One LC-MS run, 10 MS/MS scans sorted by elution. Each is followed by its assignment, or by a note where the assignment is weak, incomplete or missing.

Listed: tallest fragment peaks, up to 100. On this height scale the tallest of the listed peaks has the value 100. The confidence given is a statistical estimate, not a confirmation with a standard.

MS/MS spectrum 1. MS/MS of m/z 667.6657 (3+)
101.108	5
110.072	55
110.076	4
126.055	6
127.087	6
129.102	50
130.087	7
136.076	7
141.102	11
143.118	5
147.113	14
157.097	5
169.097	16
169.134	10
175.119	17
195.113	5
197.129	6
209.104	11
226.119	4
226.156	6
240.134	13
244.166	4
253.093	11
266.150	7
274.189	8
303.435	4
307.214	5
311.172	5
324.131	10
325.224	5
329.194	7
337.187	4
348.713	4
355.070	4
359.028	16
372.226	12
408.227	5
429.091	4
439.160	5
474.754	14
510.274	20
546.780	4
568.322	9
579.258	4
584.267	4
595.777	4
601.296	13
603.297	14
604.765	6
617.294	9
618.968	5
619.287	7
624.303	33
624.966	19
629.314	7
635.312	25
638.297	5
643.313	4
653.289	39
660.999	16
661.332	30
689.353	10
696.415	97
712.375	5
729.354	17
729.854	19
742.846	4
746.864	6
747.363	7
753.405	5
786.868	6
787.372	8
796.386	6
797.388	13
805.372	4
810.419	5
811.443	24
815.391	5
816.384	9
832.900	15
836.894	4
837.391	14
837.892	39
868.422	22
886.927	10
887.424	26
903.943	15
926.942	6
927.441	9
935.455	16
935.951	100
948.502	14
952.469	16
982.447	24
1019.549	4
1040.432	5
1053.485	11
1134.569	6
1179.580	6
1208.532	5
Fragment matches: immonium K 101.108 | immonium H 110.072 | y1-H2O 129.102 | y1-NH3 130.087 | int(PA-CO) 141.102 | y1 147.113 | int(PA) 169.097 | b2 195.113 | int(AH) 209.104 | int(PGA) 226.119 | int(PAA) 240.134 | int(HD) 253.093 | b3 266.150 | int(PAAA) 311.172 | int(DAH) 324.131 | b4 337.187 | y7++ 348.713 | y4 372.226 | b5 408.227 | int(DAHD) 439.160 | y9++ 474.754 | y10++ 510.274 | b13++ 595.777 | y12++ 603.297 | b7 624.303 | y20+++ 635.312 | b14++ 653.289 | y14++ 689.353 | y7 696.415 | y15++ 746.864 | y15++ isotope 747.363 | b9 796.386 | y16++ 797.388 | y8 811.443 | b17++ 815.391 | y17++ 832.900 | y18++ 868.422 | y19++ 903.943 | y9 948.502 | y20++ 952.469 | b11 982.447 | y10 1019.549 | b12 1053.485 | y11 1134.569
Plausible peptides:
- PPAAATDTAADAHDPARPGAK, probability 99%

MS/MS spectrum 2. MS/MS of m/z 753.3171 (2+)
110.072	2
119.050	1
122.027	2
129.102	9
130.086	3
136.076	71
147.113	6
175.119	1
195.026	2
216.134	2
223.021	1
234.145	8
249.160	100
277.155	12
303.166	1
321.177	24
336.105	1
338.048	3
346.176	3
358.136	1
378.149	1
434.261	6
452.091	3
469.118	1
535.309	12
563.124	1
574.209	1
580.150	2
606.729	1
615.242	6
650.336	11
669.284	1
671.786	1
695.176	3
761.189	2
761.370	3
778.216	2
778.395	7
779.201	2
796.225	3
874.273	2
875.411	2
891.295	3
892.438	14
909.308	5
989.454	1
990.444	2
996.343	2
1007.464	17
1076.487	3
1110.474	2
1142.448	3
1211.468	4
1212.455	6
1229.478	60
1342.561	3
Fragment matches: y1-H2O 129.102 | y1-NH3 130.086 | immonium Y 136.076 | y1 147.113 | y2-H2O 216.134 | y2 234.145 | a2 249.160 | b2 277.155 | y3-H2O 303.166 | y3 321.177 | int(IC[+119.0041]) 336.105 | int(C[+119.0041]D) 338.048 | int(DNQ) 358.136 | y4 434.261 | int(C[+119.0041]DN) 452.091 | y5 535.309 | int(C[+119.0041]DNQ) 580.150 | y10-NH3++ 606.729 | y10++ 615.242 | y6 650.336 | y11++ 671.786 | y7-NH3 761.370 | y7 778.395 | y8-NH3 875.411 | y8 892.438 | y9-H2O 989.454 | y9-NH3 990.444 | y9 1007.464 | y10-H2O 1211.468 | y10-NH3 1212.455 | y10 1229.478 | y11 1342.561
Plausible peptides:
- YIC[+119.0041]DNQDTISSK, probability 90%

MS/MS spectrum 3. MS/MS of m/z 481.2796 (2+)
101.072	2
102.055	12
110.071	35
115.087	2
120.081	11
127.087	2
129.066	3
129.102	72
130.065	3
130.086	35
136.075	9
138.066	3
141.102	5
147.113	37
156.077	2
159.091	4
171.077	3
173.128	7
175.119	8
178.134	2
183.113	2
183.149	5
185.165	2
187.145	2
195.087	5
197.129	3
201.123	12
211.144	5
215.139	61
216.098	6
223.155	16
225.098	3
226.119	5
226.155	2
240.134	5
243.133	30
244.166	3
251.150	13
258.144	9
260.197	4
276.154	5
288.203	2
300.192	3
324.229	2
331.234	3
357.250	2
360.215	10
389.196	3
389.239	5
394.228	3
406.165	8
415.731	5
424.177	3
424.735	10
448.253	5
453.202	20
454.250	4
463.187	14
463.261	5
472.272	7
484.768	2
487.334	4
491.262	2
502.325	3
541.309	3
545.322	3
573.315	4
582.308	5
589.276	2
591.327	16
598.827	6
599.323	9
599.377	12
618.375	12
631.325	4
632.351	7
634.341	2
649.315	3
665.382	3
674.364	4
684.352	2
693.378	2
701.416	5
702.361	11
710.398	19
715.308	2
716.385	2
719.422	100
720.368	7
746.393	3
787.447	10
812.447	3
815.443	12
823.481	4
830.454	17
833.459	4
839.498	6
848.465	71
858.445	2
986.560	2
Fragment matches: -
Plausible peptides: no peptide assigned

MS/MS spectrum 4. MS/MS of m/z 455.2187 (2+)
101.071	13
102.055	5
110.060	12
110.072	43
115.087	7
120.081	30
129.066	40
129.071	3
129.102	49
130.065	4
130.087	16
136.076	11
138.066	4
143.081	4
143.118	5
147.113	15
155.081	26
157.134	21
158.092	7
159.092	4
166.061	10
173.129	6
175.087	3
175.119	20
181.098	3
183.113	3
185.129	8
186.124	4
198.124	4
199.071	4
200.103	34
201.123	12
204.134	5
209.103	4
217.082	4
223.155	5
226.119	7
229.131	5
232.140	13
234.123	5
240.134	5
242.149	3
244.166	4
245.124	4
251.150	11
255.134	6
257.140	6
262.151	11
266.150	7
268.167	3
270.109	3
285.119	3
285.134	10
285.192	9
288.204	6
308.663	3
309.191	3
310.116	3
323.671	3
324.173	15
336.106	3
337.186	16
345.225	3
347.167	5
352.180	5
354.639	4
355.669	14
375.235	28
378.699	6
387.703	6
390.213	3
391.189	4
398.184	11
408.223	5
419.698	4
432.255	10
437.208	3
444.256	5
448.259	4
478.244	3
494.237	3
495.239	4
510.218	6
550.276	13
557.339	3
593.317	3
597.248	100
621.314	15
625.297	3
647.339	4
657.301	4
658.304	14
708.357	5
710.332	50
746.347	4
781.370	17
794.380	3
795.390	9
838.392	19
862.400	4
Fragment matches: a2 101.071 | b2 129.066 | y1-NH3 158.092 | y1 175.119 | b3 200.103 | int(GAL) 242.149 | y2-NH3 245.124 | y2 262.151 | y5++ 355.669 | y3 375.235 | y6++ 391.189 | y7++ 419.698 | y4 597.248 | y5 710.332 | y6 781.370 | y7 838.392
Plausible peptides:
- AGALC[+119.0041]LSR, probability 90%

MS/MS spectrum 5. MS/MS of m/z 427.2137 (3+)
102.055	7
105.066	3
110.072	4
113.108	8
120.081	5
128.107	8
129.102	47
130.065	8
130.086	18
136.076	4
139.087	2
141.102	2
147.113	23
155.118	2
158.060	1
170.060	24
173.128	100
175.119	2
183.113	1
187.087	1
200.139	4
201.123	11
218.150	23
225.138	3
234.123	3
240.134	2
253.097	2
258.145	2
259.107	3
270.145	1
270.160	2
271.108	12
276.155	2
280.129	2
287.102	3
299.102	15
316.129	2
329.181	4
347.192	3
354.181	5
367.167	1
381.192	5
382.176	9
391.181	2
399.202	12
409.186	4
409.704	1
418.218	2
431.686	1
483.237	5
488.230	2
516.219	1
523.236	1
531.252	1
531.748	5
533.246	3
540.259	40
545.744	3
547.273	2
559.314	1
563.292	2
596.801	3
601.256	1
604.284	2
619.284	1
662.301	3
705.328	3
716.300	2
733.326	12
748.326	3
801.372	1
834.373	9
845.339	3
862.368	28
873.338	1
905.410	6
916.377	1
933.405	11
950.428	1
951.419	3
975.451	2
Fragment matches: immonium E 102.055 | immonium F 120.081 | y1-H2O 129.102 | y1-NH3 130.086 | y1 147.113 | a2 173.128 | b2-H2O 183.113 | y2-H2O 200.139 | b2 201.123 | y2 218.150 | y3-H2O 329.181 | y3 347.192 | y7++ 409.704 | int(NFR) 418.218 | y8++ 483.237 | b9-NH3++ 523.236 | y9-H2O++ 531.252 | b9++ 531.748 | int(NFRD) 533.246 | y9++ 540.259 | y5 547.273 | y10++ 596.801 | y6 662.301 | y7-NH3 801.372
Plausible peptides:
- SINFRDAEEAK, probability 99%

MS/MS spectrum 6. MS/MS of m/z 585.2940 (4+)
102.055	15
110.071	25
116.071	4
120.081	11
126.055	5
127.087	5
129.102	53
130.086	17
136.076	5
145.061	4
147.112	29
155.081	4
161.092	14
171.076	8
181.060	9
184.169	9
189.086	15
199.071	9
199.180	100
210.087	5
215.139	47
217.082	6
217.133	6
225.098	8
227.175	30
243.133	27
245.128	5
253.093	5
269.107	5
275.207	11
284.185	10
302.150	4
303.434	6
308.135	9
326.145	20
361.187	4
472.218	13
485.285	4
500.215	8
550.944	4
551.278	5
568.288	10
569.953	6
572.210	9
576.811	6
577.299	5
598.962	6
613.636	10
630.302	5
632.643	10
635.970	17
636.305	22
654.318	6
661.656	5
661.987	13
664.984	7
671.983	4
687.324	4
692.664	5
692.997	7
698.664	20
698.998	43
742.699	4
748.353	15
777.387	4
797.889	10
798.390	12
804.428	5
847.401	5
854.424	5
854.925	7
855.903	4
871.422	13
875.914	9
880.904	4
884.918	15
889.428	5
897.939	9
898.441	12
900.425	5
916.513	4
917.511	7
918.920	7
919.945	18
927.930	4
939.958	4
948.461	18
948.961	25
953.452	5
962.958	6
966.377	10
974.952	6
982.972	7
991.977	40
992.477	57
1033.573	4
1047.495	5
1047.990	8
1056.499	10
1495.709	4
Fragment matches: immonium E 102.055 | immonium H 110.071 | immonium F 120.081 | y1-H2O 129.102 | y1-NH3 130.086 | y1 147.112 | a2 199.180 | b2 227.175 | int(GPF) 302.150 | int(TSH-H2O) 308.135 | int(TSH) 326.145 | y16+++ 613.636 | y17+++ 632.643 | y18+++ 661.656 | y13++ 748.353 | y14++ 797.889 | y14++ isotope 798.390 | y15++ 871.422 | y16++ 919.945 | y17++ 948.461 | y17++ isotope 948.961 | y18-H2O++ 982.972 | y18++ 991.977 | y18++ isotope 992.477 | y19-H2O++ 1047.495 | y19-NH3++ 1047.990 | y19++ 1056.499 | y13 1495.709
Plausible peptides:
- ILESGPFVSCVKKTSHM[+15.9949]DCIK, probability 85%

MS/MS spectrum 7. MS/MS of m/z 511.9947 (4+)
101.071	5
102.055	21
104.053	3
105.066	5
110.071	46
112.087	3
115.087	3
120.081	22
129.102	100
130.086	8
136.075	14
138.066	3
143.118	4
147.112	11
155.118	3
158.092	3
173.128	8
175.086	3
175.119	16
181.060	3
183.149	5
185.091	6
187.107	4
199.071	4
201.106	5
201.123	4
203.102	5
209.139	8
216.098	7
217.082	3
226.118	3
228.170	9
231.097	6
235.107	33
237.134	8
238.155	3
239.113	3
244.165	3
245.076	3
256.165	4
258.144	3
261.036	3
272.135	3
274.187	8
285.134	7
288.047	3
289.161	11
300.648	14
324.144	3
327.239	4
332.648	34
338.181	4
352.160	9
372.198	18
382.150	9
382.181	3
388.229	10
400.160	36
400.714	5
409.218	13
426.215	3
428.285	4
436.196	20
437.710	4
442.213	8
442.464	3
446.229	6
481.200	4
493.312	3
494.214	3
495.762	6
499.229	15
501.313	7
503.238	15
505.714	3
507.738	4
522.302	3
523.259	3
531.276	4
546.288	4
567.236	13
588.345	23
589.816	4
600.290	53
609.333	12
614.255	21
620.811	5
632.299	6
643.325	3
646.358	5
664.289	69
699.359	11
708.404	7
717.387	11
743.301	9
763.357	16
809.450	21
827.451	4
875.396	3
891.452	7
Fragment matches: immonium Q 101.071 | immonium E 102.055 | immonium M 104.053 | immonium H 110.071 | immonium R-NH3 112.087 | immonium F 120.081 | y1-NH3 158.092 | int(TV-CO) 173.128 | y1 175.119 | int(T[-18.0106]T) 185.091 | int(TV) 201.123 | int(HV-CO) 209.139 | int(DE-CO) 217.082 | int(VK) 228.170 | a2 235.107 | int(HV) 237.134 | int(DE) 245.076 | y2-NH3 272.135 | int(FH) 285.134 | y2 289.161 | y5-CH4SO++ 300.648 | int(VKV) 327.239 | y5++ 332.648 | int(HVD) 352.160 | y3-CH4SO 372.198 | b3-H2O 382.150 | y6++ 382.181 | b3 400.160 | int(TVKV) 428.285 | y3 436.196 | y7++ 446.229 | int(HVDE) 481.200 | y8++ 495.762 | b4 499.229 | y4-CH4SO 503.238 | precursor-NH3++++ 507.738 | y9++ 546.288 | y4 567.236 | y5-CH4SO 600.290 | b5 614.255 | y11-NH3++ 643.325 | y5 664.289 | y6-CH4SO 699.359 | b6 743.301 | y6 763.357 | y7-CH4SO 827.451 | y7 891.452
Plausible peptides:
- DFHVDEQT[-18.0106]TVKVPMM[+15.9949]NR, probability 70%
- DFHVDEQTT[-18.0106]VKVPMM[+15.9949]NR, probability 10%
- DFHVDEQT[-18.0106]TVKVPM[+15.9949]MNR, probability 5%
Too few site-determining ions to place the modification firmly.

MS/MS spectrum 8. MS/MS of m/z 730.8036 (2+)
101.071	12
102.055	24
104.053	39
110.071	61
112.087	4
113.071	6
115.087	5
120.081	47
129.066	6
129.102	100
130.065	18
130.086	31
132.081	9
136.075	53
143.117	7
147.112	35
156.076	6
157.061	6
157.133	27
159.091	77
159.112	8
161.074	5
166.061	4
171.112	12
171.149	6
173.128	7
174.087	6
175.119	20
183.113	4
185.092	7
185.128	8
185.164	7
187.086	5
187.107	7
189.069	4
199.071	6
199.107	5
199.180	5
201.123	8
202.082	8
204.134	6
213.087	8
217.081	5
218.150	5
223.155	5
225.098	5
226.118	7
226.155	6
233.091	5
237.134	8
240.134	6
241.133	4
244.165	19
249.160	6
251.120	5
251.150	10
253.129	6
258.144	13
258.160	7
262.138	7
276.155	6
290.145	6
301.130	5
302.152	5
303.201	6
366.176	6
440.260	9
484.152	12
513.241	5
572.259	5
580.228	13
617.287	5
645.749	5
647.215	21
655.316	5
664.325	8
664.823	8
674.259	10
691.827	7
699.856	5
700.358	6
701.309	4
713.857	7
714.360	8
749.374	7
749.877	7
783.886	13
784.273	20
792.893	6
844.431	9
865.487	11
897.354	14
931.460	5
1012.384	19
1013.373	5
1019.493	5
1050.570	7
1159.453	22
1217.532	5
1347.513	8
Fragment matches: immonium M 104.053 | immonium H 110.071 | immonium F 120.081 | y1-H2O 129.102 | y1-NH3 130.086 | immonium Y 136.075 | a2 143.117 | y1 147.112 | b2 171.112 | y2 262.138 | b3 302.152 | int(DLH) 366.176 | y3 484.152 | int(FDLH) 513.241 | y8++ 580.228 | y9++ 645.749 | y4 647.215 | y10++ 674.259 | y5 784.273 | y6 897.354 | y7 1012.384 | y8 1159.453 | y10 1347.513
Plausible peptides:
- LGMFDLHYC[+119.0041]DK, probability 90%

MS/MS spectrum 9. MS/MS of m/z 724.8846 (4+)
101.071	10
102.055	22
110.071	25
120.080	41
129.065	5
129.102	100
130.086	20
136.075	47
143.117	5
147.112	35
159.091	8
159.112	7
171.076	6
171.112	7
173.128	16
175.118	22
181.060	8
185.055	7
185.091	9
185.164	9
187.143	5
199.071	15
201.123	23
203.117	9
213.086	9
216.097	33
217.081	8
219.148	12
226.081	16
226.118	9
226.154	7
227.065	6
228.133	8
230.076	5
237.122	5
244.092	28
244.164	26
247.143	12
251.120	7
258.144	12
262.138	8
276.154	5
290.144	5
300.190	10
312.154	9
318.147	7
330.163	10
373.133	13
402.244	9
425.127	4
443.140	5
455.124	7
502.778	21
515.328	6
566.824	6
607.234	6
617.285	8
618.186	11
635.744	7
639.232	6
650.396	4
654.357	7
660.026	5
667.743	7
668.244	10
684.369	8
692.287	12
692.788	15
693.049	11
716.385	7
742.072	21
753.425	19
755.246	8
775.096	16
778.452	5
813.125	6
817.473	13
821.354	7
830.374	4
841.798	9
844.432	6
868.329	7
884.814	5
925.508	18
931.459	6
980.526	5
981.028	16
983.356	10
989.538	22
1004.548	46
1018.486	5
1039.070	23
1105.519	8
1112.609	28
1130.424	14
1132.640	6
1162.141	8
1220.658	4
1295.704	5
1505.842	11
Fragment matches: immonium Q 101.071 | immonium E 102.055 | immonium F 120.080 | immonium Y 136.075 | int(SL-CO) 173.128 | y1 175.118 | int(ES-H2O) 199.071 | int(SL) 201.123 | a2 216.097 | int(ES) 217.081 | int(VF-CO) 219.148 | b2-H2O 226.081 | int(KP) 226.154 | b2-NH3 227.065 | int(VQ) 228.133 | b2 244.092 | int(VF) 247.143 | int(SLV) 300.190 | int(ESL-H2O) 312.154 | int(ESL) 330.163 | b3 373.133 | b4-NH3 443.140 | y8++ 502.778 | y9++ 566.824 | y5 650.396 | y16+++ 660.026 | y17+++ 693.049 | y18+++ 742.072 | y12++ 753.425 | y19+++ 775.096 | y6 778.452 | y13++ 817.473 | y21+++ 841.798 | y22+++ 884.814 | y15++ 925.508 | y16-H2O++ 980.526 | y16-NH3++ 981.028 | y16++ 989.538 | y8 1004.548 | y17++ 1039.070 | y18++ 1112.609 | y9 1132.640 | y19++ 1162.141 | y10 1295.704 | y12 1505.842
Plausible peptides:
- NEESLVFVQTDKPIYKPEQTVKFR picked at isotope +1, probability 99%

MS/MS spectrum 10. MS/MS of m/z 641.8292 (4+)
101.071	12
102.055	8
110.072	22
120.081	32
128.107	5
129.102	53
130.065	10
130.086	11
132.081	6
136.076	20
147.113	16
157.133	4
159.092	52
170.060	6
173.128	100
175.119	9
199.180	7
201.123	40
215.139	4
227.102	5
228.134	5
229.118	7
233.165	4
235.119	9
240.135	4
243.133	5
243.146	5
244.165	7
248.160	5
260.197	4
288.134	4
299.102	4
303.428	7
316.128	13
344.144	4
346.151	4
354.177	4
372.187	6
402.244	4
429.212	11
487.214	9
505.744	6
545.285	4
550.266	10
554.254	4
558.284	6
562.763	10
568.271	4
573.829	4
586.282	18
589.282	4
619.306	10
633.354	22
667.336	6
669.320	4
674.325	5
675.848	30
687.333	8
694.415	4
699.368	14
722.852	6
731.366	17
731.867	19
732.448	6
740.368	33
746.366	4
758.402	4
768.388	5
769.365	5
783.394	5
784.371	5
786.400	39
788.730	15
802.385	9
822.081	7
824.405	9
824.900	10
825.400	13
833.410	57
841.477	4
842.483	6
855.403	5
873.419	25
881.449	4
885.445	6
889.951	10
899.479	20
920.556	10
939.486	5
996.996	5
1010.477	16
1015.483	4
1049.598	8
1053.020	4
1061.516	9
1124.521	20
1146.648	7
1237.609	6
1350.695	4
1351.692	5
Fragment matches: immonium Q 101.071 | immonium E 102.055 | immonium H 110.072 | immonium F 120.081 | y1-H2O 129.102 | y1-NH3 130.086 | y1 147.113 | immonium W 159.092 | a2 173.128 | b2 201.123 | int(EL-CO) 215.139 | int(LN) 228.134 | b3-H2O 240.135 | int(EL) 243.133 | int(GGK) 243.146 | int(WE-CO) 288.134 | int(WE) 316.128 | int(EDV) 344.144 | int(GGKE) 372.187 | int(IWE) 429.212 | y8++ 505.744 | y4 545.285 | y9-NH3++ 554.254 | y9++ 562.763 | y10++ 619.306 | y11-NH3++ 667.336 | b7-H2O 669.320 | y5 674.325 | y11++ 675.848 | b7 687.333 | y12-H2O++ 731.366 | y12-NH3++ 731.867 | y12++ 740.368 | a8 758.402 | b8-H2O 768.388 | b8-NH3 769.365 | y6-H2O 784.371 | b8 786.400 | y20+++ 788.730 | y6 802.385 | y13-H2O++ 824.405 | y13-NH3++ 824.900 | y13-NH3++ isotope 825.400 | y13++ 833.410 | y7-H2O 855.403 | y7 873.419 | y14-NH3++ 881.449 | y14++ 889.951 | b9 899.479 | y15++ 939.486 | y16++ 996.996 | y8 1010.477 | y17-NH3++ 1053.020 | y17++ 1061.516 | y9 1124.521 | y10 1237.609 | y11 1350.695 | y11 isotope 1351.692
Plausible peptides:
- TVGGKEDVIWELLNHAQEH[+57.0215]FGK, probability 65%

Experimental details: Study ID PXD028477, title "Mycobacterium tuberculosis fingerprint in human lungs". Organisms in this study: Homo sapiens and Mycobacterium tuberculosis H37Rv. Proof-of-concept study testing whether pulmonary tuberculosis can be diagnosed from exhaled breath condensate (EBC) by detecting Mycobacterium tuberculosis lipids, lipoarabinomannan and proteins. Label-free proteomics compared individual EBCs from smear-positive adult TB patients and culture- or smear-positive children with healthy adults, healthy children and adults with bacterial pneumonia, and followed some children during anti-TB treatment. Sample conditions: material: exhaled breath condensate; extract: total protein, trypsin digest. Proteolytic enzyme: trypsin. Instrument: Q Exactive HF-X.